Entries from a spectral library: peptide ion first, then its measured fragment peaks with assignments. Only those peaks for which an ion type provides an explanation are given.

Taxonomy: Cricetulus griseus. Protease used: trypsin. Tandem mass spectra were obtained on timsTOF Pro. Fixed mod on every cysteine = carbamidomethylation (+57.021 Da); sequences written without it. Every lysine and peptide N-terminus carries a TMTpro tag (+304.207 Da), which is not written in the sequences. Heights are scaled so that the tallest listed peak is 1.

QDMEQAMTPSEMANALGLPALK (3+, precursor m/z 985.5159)
mass=101.072;height=0.02 [immonium Q]
mass=104.053;height=0.03 [immonium M]
mass=203.086;height=0.04 [internal-AM]
mass=356.193;height=0.02 [internal-NALG]
mass=451.320;height=0.04 [y1]
mass=516.212;height=0.03 [internal-PSEMA]
mass=564.404;height=0.05 [y2]
mass=630.256;height=0.06 [internal-PSEMAN]
mass=635.439;height=0.06 [y3]
mass=679.329;height=0.02 [b3]
mass=732.492;height=1.00 [y4]
mass=808.376;height=0.04 [b4]
mass=845.575;height=0.08 [y5]
mass=902.596;height=0.24 [y6]
mass=936.437;height=0.05 [b5]
mass=1007.483;height=0.11 [b6]
mass=1015.683;height=0.07 [y7]
mass=1138.521;height=0.17 [b7]
mass=1200.769;height=0.02 [y9]
mass=1221.564;height=0.04 [b8-H2O]
mass=1239.568;height=0.31 [b8]
mass=1318.593;height=0.02 [b9-H2O]
mass=1535.665;height=0.02 [b11-NH3]
mass=1921.832;height=0.07 [b15-H2O]
mass=1939.851;height=0.50 [b15]
mass=2035.920;height=0.02 [b16-NH3]
mass=2109.948;height=0.02 [b17]
Probability correct: 0.99

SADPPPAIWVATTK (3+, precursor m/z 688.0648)
mass=159.092;height=0.73 [immonium W]
mass=363.200;height=0.06 [internal-PPPA]
mass=451.320;height=0.14 [y1]
mass=463.283;height=0.09 [b2]
mass=476.285;height=0.06 [internal-PPPAI]
mass=552.366;height=0.19 [y2]
mass=565.313;height=0.02 [internal-PPAIW]
mass=578.310;height=1.00 [b3]
mass=635.407;height=0.02 [y3-H2O]
mass=636.386;height=0.03 [y3-NH3]
mass=653.414;height=0.20 [y3]
mass=675.361;height=0.53 [b4]
mass=706.444;height=0.07 [y4-H2O]
mass=724.450;height=0.31 [y4]
mass=772.407;height=0.16 [b5]
mass=805.501;height=0.03 [y5-H2O]
mass=823.520;height=0.08 [y5]
mass=940.498;height=0.14 [b7]
mass=1053.589;height=0.08 [b8]
Probability correct: 0.99

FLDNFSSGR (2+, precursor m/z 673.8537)
mass=120.081;height=1.00 [immonium F]
mass=158.093;height=0.25 [y1-NH3]
mass=175.120;height=0.18 [y1]
mass=215.115;height=0.04 [y2-NH3]
mass=452.282;height=0.04 [b1]
mass=553.273;height=0.03 [y5]
mass=565.371;height=0.03 [b2]
mass=650.287;height=0.04 [y6-NH3]
mass=667.313;height=0.31 [y6]
mass=680.391;height=0.09 [b3]
mass=782.339;height=0.05 [y7]
mass=794.440;height=0.12 [b4]
mass=895.429;height=0.05 [y8]
mass=1011.525;height=0.03 [b6-NH3]
mass=1346.707;height=0.89 [parent]
Probability correct: 0.99